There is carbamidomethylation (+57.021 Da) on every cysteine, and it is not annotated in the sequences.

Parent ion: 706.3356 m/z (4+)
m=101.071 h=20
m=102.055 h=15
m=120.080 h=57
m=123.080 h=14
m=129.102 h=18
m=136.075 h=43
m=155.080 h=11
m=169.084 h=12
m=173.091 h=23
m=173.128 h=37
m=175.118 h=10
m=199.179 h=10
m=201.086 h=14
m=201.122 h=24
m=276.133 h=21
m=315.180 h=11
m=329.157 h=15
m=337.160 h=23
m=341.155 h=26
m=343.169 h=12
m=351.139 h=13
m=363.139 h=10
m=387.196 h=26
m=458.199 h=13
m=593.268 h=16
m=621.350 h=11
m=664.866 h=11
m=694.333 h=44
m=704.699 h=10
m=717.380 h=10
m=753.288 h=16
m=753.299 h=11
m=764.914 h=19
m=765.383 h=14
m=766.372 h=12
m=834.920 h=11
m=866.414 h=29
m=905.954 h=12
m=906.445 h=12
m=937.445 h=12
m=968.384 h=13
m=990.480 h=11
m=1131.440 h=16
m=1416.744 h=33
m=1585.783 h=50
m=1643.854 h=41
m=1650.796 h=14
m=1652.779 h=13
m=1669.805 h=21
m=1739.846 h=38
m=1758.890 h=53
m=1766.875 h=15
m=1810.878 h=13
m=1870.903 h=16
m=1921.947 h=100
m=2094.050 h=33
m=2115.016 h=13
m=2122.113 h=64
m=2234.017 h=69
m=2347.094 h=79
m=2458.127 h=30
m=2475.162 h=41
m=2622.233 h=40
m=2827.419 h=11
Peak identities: 101.071 immonium Q, 102.055 a1+, 120.080 immonium F, 136.075 immonium Y, 173.091 a2+, 175.118 y1+, 201.086 b2+, 458.199 b4-H2O+, 593.268 y5+, 753.299 y6+, 968.384 y8+, 1131.440 y9+, 2234.017 y19+, 2347.094 y20+, 2458.127 y21-NH3+, 2475.162 y21+, 2622.233 y22+
Candidate sequences:
1. EAFQLFDRTGDGKILYSQCGDVM[+15.9949]R [fairly high]
Modified residues: oxidation on M23; Formula: C121H188N34O40S2; Monoisotopic mass: 2821.3163 Da; Matched intensity: 33%; Bond coverage: 9 of 23; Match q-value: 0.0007

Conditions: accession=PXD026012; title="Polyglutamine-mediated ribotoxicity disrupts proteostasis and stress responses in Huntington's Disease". Organisms in this study: Homo sapiens and Mus musculus. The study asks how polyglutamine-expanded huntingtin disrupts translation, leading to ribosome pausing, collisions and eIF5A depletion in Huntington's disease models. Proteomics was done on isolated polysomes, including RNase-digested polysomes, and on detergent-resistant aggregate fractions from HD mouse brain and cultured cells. The sample: method: HCD, Orbitrap MS/MS peak list (MaxQuant). Digestion was done with trypsin. Where isotope peaks gave a fragment's charge, it was converted to its singly charged m/z.